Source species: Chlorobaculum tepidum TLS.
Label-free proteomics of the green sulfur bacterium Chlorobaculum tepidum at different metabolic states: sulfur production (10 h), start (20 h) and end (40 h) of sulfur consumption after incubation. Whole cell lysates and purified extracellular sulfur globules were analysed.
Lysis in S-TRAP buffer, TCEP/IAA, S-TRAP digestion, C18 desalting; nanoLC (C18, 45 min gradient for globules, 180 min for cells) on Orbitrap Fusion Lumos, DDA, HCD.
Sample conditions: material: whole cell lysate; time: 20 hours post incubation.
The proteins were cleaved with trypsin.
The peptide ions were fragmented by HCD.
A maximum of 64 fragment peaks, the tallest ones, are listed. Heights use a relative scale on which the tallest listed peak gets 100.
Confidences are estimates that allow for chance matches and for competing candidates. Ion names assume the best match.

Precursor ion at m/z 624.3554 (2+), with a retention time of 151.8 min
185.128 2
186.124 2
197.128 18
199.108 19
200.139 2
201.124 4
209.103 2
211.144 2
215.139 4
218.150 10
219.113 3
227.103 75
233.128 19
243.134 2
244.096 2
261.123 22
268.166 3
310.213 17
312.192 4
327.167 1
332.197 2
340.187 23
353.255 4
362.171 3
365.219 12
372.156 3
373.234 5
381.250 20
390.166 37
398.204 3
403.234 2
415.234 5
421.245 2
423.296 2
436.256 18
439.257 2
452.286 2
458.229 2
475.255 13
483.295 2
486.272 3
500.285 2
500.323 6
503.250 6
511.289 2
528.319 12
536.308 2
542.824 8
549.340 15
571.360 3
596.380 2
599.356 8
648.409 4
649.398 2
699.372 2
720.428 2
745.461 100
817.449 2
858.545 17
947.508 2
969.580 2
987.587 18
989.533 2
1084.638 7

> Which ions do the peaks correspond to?
internal-IA at 185.128 | internal-PV at 197.128 | internal-PE-CO at 199.108 | y2-H2O at 200.139 | y2-NH3 at 201.124 | internal-IP at 211.144 | internal-EI-CO at 215.139 | y2 at 218.150 | internal-AF at 219.113 | internal-PE at 227.103 | a2 at 233.128 | internal-EI at 243.134 | b2 at 261.123 | internal-IPV at 310.213 | internal-IAF at 332.197 | internal-PEI at 340.187 | a3 at 362.171 | y3 at 365.219 | b3-H2O at 372.156 | y7^2+ at 373.234 | internal-PVIA at 381.250 | b3 at 390.166 | internal-IAFA at 403.234 | internal-IPVI at 423.296 | y4 at 436.256 | internal-EIPV at 439.257 | a4 at 475.255 | b4 at 503.250 | internal-PVIAF at 528.319 | internal-PEIPV at 536.308 | y10^2+ at 542.824 | y5 at 549.340 | internal-PVIAFA at 599.356 | y6 at 648.409 | b6 at 699.372 | y7 at 745.461 | y8 at 858.545 | y9-H2O at 969.580 | y9 at 987.587 | y10 at 1084.638

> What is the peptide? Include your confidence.
YPEIPVIAFAK 0.99

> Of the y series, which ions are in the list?
y2, y3, y4, y5, y6, y7, y8, y9 and y10.

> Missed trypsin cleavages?
Missed sites: 0.